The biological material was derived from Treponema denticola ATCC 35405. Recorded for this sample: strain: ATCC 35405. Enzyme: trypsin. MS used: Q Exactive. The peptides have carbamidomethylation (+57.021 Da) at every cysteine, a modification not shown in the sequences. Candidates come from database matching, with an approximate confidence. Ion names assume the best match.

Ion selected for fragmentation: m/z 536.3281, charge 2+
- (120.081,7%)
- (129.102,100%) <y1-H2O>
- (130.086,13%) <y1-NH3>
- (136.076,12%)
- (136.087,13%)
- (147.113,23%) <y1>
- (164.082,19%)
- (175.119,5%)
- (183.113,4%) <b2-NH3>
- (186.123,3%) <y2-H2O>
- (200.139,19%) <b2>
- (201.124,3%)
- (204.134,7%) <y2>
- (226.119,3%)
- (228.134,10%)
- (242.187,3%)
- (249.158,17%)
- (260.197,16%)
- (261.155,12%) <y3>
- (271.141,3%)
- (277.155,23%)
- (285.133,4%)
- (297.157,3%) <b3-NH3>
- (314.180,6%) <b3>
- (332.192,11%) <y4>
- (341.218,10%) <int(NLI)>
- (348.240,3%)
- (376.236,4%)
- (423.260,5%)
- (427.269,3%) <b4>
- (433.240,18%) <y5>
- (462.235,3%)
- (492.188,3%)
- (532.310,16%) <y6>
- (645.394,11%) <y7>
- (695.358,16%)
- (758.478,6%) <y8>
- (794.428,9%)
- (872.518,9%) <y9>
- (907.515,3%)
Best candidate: AKNLIVTAGGK, probability 99%
Modifications: none | Calculated mass: 1070.6448 Da